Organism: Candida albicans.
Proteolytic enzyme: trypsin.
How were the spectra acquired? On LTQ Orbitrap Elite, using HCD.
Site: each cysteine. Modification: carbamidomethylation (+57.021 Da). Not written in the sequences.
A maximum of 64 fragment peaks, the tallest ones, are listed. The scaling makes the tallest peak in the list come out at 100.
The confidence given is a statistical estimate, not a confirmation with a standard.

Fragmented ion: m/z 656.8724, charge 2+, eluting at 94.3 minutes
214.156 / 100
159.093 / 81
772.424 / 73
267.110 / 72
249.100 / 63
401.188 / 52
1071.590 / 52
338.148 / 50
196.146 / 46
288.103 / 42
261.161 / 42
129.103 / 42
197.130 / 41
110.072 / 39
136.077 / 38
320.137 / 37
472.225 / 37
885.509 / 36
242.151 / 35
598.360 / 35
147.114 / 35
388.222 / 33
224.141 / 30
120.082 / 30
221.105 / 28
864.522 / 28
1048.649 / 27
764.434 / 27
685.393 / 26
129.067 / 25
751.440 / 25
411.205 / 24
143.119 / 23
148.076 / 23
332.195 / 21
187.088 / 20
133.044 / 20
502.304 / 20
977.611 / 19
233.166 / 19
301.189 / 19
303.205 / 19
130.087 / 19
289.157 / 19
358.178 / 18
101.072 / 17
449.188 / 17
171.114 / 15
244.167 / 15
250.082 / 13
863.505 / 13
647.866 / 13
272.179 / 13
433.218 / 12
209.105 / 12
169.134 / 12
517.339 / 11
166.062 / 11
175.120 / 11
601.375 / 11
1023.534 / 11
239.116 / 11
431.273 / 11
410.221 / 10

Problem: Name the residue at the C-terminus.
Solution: Lysine [K].

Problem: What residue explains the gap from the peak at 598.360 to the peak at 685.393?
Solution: A difference of 87.033 is observed; it matches serine (S), residue mass 87.032.

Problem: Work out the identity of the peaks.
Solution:
147.114,y1 +K
244.167,y2 +P
301.189,y3 +G
388.222,y4 +S
598.360,y6 +PI
685.393,y7 +S
772.424,y8 +S
885.509,y9 +L
1071.590,y10 +W
242.151,b2 +QI
129.103,y1-18
130.087,y1-17
224.141,b2-18
410.221,b3-18
411.205,b3-17
101.072,a1
214.156,a2
647.866,parent-18^2
159.093,immonium W

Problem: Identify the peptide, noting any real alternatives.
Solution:
1. QIWLSSPISGPK [99%]

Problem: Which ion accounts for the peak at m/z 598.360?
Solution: m/z: 598.360 | Ion: y6 | Description: the last 6 residues (PISGPK), charge 1+

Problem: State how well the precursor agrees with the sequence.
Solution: The expected m/z is 656.8666, making the error +8.8 ppm.

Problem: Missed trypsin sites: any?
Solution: None were missed.

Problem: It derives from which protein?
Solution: ferroxidase (YFH1, Q59PA3), residues 125 to 136.